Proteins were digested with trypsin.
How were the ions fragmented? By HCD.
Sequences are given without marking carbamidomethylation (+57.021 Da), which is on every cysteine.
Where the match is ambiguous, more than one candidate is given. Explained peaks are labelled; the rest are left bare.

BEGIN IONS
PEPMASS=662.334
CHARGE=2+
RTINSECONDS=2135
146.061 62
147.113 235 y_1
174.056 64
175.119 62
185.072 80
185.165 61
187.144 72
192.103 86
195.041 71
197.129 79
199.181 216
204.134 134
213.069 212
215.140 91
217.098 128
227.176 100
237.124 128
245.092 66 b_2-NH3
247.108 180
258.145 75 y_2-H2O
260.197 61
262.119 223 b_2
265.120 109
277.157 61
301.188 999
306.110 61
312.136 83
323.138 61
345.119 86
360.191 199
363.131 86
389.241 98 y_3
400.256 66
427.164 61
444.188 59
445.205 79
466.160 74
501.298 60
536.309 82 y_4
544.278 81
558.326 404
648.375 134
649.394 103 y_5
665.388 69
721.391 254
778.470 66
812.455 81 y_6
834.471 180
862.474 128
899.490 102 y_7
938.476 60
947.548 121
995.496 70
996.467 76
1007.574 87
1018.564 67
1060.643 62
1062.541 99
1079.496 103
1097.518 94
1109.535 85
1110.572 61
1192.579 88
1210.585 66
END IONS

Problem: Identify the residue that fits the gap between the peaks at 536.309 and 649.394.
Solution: The distance between the peaks is 113.085, which fits the residue mass of leucine or isoleucine (L/I), 113.084.

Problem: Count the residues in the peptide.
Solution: 10 amino acid residues.

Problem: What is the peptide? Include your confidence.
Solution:
  FNYSYLFIEK (90%)
Another precursor seems to contribute: YTLLLYPSNLK/2 at m/z 662.88, with y_2 260.20, b_2 265.12, y_5 558.33, y_6 721.39, y_7 834.47, y_9 1060.64